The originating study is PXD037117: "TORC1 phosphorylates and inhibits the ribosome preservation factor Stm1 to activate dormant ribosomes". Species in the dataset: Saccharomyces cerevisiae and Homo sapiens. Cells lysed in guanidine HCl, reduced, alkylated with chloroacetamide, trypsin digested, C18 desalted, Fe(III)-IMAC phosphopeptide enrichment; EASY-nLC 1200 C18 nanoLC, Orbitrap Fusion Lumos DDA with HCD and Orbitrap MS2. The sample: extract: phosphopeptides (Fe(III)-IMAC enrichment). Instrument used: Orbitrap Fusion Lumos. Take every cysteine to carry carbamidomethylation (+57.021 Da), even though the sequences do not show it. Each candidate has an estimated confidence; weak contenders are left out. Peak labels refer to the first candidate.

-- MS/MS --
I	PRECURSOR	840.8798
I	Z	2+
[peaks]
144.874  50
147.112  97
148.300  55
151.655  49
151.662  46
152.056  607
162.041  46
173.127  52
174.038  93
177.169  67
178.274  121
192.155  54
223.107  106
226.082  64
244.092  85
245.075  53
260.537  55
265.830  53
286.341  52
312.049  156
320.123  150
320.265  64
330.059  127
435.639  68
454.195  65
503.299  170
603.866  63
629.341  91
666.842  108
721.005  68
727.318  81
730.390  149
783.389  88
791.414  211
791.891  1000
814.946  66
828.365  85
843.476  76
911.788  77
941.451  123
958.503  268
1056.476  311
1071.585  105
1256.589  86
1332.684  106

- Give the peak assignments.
  147.112 [y1+ +K], 503.299 [y4+ +PMK], 727.318 [y6+ +GS(+79.97)], 828.365 [y7+ +T], 941.451 [y8+ +L], 1056.476 [y9+ +D], 1256.589 [y11+ +SI], 629.341 [y6-H3PO4+], 730.390 [y7-H3PO4+], 843.476 [y8-H3PO4+], 958.503 [y9-H3PO4+], 1071.585 [y10-H3PO4+], 1332.684 [y13-H3PO4+], 666.842 [y13-H3PO4++], 320.123 [b3-H2O+], 223.107 [a2+], 791.891 [precursor-H3PO4++]

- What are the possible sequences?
  YSSSSIDLTGS(+79.97)PMKK [99%]